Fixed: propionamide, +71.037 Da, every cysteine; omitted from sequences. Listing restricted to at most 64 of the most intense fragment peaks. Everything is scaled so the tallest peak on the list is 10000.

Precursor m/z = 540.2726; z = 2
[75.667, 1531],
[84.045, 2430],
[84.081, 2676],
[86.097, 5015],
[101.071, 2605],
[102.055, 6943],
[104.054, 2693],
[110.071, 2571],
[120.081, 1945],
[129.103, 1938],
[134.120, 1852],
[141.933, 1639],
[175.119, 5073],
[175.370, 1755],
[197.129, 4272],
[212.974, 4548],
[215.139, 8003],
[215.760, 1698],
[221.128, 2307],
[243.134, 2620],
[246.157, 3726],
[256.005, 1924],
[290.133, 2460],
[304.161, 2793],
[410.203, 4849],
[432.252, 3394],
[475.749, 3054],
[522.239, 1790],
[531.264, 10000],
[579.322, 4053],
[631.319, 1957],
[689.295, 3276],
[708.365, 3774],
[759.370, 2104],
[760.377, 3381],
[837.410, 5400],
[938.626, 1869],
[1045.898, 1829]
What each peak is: {"y1 +R": 175.12, "y2 +E": 304.16, "y3 +K": 432.25, "y4 +F": 579.32, "y5 +E": 708.37, "y6 +E": 837.41, "y7++ +L": 475.75, "b2 +EL": 243.13, "y6-H2O++": 410.20, "a1": 102.06, "a2": 215.14, "precursor-H2O++": 531.26, "E-H2O immonium": 84.05, "K-NH3 immonium": 84.08, "L/I immonium": 86.10, "F immonium": 120.08}
Possible peptides:
* ELEEFKER: firm
Elemental formula: C47H74N12O17 | Precursor mass error: +1.1 ppm | Explained intensity: 57% | Backbone bonds with an ion: 7 of 7 | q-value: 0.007 | Observed mass: 1078.531 Da | Order taken from the database: none

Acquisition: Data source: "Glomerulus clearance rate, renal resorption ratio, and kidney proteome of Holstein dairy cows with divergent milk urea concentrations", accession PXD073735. The sample material stems from Bos taurus. Sample conditions: strain: German Holstein; material: kidney cortex and medulla; medium: total mixed ration, 15% crude protein. The protease here was trypsin. Spectra were acquired on Q Exactive HF.